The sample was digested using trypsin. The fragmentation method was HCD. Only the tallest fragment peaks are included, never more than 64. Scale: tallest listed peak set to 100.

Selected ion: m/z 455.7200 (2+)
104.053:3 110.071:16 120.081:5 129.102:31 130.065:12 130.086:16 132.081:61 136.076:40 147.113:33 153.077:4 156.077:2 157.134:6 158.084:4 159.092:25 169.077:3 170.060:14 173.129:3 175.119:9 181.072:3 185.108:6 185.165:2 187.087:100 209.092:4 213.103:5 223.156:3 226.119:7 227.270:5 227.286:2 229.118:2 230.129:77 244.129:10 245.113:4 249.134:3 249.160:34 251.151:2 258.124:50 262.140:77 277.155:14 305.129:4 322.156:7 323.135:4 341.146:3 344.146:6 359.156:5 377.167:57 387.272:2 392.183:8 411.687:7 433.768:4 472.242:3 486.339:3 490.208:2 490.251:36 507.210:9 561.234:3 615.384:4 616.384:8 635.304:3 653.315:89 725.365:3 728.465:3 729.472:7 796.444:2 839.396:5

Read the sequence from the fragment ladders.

The precursor is at m/z 455.7200, its charge is 2+, and its neutral mass is 909.425 Da.

y series, reading in from the C-terminus, initial value water plus a proton (19.018):
y1 147.113: +128.095 = K
y2 262.140: +115.027 = D
y3 377.167: +115.027 = D
y4 490.251: +113.084 = L/I
y5 653.315: +163.064 = Y
y6 839.396: +186.081 = W
Step from the final y ion to the whole peptide (MH+): 71.04 = A

AWYLDDK, calculated mass 909.423 Da, is the peptide that was matched. Caveat: nothing in these steps tells L from I.

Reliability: confident, 99%
Peak identities: 129.102 [y1-H2O] | 130.086 [y1-NH3] | 136.076 [imm. Y] | 147.113 [y1] | 159.092 [imm. W] | 229.118 [int(LD)] | 230.129 [a2] | 244.129 [y2-H2O] | 245.113 [y2-NH3] | 249.160 [int(YL-CO)] | 258.124 [b2] | 262.140 [y2] | 277.155 [int(YL)] | 344.146 [int(LDD)] | 359.156 [y3-H2O] | 377.167 [y3] | 392.183 [int(YLD)] | 411.687 [y6-NH3^2] | 472.242 [y4-H2O] | 490.251 [y4] | 507.210 [int(YLDD)] | 635.304 [y5-H2O] | 653.315 [y5] | 839.396 [y6]